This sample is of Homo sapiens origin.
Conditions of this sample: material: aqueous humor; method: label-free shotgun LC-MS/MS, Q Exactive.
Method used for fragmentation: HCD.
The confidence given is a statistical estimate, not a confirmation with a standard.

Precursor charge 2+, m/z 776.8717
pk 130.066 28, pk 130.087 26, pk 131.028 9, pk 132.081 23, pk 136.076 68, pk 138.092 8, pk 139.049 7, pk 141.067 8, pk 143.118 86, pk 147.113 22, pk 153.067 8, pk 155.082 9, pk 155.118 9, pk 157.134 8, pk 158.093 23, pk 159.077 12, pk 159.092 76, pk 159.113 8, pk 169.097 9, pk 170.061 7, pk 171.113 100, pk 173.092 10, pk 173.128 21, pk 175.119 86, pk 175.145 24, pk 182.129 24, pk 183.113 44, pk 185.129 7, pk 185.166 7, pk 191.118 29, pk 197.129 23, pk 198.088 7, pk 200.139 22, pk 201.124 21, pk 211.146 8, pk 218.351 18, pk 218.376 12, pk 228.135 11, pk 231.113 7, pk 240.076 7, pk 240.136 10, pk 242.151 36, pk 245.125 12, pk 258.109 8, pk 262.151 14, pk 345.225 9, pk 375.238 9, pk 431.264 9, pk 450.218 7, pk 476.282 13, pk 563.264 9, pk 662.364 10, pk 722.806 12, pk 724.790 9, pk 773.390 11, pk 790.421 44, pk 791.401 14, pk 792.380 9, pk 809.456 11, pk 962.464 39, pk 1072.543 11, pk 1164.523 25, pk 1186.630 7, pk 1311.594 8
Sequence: GLAFSDGDQWTLSR, probability 0.99
Mods: none | Precursor mass error: -1.9 ppm | Share of listed intensity explained: 54% | Measured neutral mass: 1551.729 Da
Explained peaks:
m/z 175.119: y1+ +R
m/z 262.151: y2+ +S
m/z 375.238: y3+ +L
m/z 476.282: y4+ +T
m/z 662.364: y5+ +W
m/z 790.421: y6+ +Q
m/z 962.464: y8+ +GD
m/z 1164.523: y10+ +SD
m/z 1311.594: y11+ +F
m/z 171.113: b2+ +GL
m/z 242.151: b3+ +A
m/z 158.093: y1-NH3+
m/z 245.125: y2-NH3+
m/z 773.390: y6-NH3+
m/z 143.118: a2+
m/z 157.134: internal LA-CO
m/z 173.128: internal LS-CO
m/z 183.113: internal LS-H2O
m/z 185.129: internal LA
m/z 201.124: internal LS
m/z 159.092: Imm-W